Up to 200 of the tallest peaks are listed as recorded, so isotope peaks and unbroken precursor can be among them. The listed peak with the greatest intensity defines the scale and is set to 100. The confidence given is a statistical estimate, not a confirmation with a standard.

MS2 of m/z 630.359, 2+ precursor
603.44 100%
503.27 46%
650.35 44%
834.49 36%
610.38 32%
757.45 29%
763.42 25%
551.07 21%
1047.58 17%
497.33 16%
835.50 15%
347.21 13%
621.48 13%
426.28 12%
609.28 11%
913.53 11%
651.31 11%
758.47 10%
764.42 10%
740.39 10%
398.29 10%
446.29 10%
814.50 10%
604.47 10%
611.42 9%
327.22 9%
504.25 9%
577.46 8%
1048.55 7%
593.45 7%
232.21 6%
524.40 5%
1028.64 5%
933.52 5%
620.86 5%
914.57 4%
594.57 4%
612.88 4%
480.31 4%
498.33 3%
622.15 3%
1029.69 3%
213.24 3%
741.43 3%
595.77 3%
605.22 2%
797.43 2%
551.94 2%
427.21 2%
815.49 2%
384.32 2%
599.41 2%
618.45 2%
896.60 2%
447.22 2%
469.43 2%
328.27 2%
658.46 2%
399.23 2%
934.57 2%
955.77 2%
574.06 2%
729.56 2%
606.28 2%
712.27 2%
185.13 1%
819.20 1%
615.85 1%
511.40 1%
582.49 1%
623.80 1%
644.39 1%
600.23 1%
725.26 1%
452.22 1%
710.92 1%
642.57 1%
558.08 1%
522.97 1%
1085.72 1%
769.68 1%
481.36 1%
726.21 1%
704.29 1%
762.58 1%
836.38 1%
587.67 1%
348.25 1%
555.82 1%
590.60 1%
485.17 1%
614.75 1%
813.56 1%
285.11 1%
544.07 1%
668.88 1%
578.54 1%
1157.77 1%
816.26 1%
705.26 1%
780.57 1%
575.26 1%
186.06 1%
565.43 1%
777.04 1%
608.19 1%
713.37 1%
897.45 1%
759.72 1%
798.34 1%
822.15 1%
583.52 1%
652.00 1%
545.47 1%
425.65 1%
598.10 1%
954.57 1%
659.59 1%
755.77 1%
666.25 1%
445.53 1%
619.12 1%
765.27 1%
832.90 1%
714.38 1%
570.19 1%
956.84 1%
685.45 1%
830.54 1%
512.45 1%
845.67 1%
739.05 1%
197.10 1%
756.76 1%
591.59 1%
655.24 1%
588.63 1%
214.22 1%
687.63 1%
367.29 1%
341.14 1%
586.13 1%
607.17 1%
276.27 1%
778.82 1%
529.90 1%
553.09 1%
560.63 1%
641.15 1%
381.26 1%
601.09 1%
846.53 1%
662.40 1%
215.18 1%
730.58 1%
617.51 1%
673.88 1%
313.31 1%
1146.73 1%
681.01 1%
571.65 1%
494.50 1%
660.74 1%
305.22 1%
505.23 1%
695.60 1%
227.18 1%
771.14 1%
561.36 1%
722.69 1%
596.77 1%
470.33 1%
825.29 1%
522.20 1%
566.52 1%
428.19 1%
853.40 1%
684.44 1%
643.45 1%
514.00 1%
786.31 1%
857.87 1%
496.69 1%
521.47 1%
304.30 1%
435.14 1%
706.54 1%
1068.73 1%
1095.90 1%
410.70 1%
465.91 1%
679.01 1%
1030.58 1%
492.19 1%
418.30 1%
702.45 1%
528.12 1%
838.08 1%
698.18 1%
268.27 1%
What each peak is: y2+ (232.21), y3+ (347.21), y4+ (446.29), y5+ (503.27), y6+ (650.35), y7+ (763.42), y8+ (834.49), y9+ (933.52), y10+ (1047.58), y10++ (524.40), b2+ (213.24), b3+ (327.22), b4+ (426.28), b5+ (497.33), b6+ (610.38), b7+ (757.45), b8+ (814.50), b9+ (913.53), b10+ (1028.64), b5-NH3+ (480.31), b6-NH3+ (593.45), b7-NH3+ (740.39), b8-NH3+ (797.43), a4+ (398.29), precursor-H2O++ (621.48), b4+ isotope (427.21), y4+ isotope (447.22), b5-NH3+ isotope (481.36), b5+ isotope (498.33), y5+ isotope (504.25), b6+ isotope (611.42), y6+ isotope (651.31), b7-NH3+ isotope (741.43), b7+ isotope (758.47), y7+ isotope (764.42), b8-NH3+ isotope (798.34), b8+ isotope (815.49), y8+ isotope (835.50), b9+ isotope (914.57), y9+ isotope (934.57), y10+ isotope (1048.55)
Call: IVNVAIFGVDGR
Chance of being right: 0.99
Elemental formula: C57H94N16O16 | Share of listed intensity explained: 62% | Backbone bonds with an ion: 9 of 11 | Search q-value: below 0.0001

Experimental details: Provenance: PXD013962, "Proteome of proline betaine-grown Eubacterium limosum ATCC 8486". Source organism: Eubacterium limosum. Sample conditions: strain: ATCC 8486; material: cells; medium: defined medium with 50 mM proline betaine; treatment: growth substrate proline betaine. Digestion was done with trypsin. Acquisition instrument: Orbitrap Fusion. Fragment m/z values are accurate only to about 0.5.